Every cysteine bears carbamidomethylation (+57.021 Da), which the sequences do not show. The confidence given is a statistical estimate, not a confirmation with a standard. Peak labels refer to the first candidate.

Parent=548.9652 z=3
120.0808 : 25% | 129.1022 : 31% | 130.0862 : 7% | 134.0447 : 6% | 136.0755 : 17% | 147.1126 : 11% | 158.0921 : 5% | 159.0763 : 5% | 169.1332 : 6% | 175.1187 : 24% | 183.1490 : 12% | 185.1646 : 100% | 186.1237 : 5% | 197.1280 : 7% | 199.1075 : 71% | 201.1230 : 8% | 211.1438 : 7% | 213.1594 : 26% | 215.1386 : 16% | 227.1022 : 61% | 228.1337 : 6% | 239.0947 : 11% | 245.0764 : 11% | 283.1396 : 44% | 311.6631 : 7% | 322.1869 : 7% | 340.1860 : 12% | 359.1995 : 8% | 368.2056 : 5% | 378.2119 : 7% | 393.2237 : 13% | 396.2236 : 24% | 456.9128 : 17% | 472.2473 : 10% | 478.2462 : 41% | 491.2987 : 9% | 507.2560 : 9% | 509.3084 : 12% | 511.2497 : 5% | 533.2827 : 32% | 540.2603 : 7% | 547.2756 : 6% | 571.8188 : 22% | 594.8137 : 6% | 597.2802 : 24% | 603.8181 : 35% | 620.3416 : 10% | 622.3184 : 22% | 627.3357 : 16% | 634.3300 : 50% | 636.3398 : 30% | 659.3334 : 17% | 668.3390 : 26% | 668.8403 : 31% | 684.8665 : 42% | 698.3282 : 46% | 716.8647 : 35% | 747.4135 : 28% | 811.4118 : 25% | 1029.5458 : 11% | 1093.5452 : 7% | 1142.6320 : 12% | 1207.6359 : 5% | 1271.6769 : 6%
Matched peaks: 175.1187 is y1, 322.1869 is y2, 393.2237 is y3, 540.2603 is y4, 597.2802 is y5, 698.3282 is y6, 811.4118 is y7, 1093.5452 is y10, 547.2756 is y10^2, 603.8181 is y11^2, 668.3390 is y12^2, 716.8647 is y13^2, 478.2462 is y13^3, 213.1594 is b2, 158.0921 is y1-NH3, 533.2827 is y5-CH4SO, 634.3300 is y6-CH4SO, 747.4135 is y7-CH4SO, 1029.5458 is y10-CH4SO, 1142.6320 is y11-CH4SO, 571.8188 is y11-CH4SO^2, 594.8137 is y11-H2O^2, 1271.6769 is y12-CH4SO, 636.3398 is y12-CH4SO^2, 659.3334 is y12-H2O^2, 684.8665 is y13-CH4SO^2, 185.1646 is a2, 283.1396 is int(N[-17.0265]GK), 340.1860 is int(IPE), 396.2236 is int(LN[-17.0265]GK), 622.3184 is int(PELN[-17.0265]GK), 120.0808 is imm(F), 668.8403 is y12^2 M+1
Candidate peptides:
1. VIPELN[-17.0265]GKLTGM[+15.9949]AFR - leaning
Measured neutral mass: 1643.874 Da

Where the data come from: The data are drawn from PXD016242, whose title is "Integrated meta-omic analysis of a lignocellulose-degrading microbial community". The peptides come from proteins digested with trypsin. Fragmentation: HCD; instrument: Q Exactive.